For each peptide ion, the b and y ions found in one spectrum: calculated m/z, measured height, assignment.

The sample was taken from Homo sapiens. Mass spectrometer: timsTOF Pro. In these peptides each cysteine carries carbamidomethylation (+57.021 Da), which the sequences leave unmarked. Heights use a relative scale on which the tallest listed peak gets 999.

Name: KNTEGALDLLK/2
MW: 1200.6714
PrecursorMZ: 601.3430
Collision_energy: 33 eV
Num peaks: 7
530.257 484 b5
672.429 546 y6
729.451 999 y7
858.493 561 y8
942.489 553 b9
959.541 453 y9
1073.584 400 y10

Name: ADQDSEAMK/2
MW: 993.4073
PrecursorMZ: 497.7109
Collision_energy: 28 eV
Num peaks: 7
278.153 999 y2
349.190 395 y3
565.265 574 y5
646.231 440 b6
680.292 872 y6
808.351 358 y7
923.378 611 y8

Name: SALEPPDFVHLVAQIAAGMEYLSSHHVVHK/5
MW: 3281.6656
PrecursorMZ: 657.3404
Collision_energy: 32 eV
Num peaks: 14
272.160 298 b3
284.172 614 y2
383.240 390 y3
401.203 350 b4
482.309 232 y4
603.811 250 b11^2+
668.344 543 y11^2+
752.893 364 b14^2+
762.375 999 y13^2+
797.893 320 y14^2+
833.412 513 y15^2+
930.490 294 y8
1206.638 280 y10
1335.680 145 y11

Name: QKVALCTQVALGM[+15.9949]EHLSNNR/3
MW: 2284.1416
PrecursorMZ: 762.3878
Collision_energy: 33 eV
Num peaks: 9
537.243 500 y9^2+
603.321 298 y5
629.304 999 y11^2+
678.838 105 y12^2+
869.422 472 y7
898.463 335 b16^2+
929.487 280 b8
1257.600 678 y11
1356.669 362 y12

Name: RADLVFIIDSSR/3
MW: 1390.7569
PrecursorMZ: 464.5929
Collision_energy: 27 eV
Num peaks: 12
343.172 576 b3
349.183 464 y3
456.257 367 b4
464.210 597 y4
522.298 255 b9^2+
555.325 336 b5
577.294 535 y5
690.378 999 y6
702.393 943 b6
815.477 597 b7
837.446 265 y7
1043.588 331 b9

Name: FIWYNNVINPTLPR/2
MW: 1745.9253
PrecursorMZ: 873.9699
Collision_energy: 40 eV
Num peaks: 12
272.172 772 y2
447.239 756 b3
486.303 445 y4
583.356 168 y5
697.399 546 y6
724.345 462 b5
810.483 999 y7
838.388 579 b6
909.552 974 y8
1023.595 411 y9
1137.637 327 y10
1300.701 588 y11

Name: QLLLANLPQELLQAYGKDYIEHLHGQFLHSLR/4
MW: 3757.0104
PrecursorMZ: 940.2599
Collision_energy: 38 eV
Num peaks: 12
355.234 74 b3
375.235 429 y3
539.355 999 b5
653.398 436 b6
766.482 295 b7
772.446 154 y6
900.505 402 y7
957.526 778 y8
1094.585 469 y9
1107.066 684 y18^2+
1142.585 724 y19^2+
1344.728 67 y11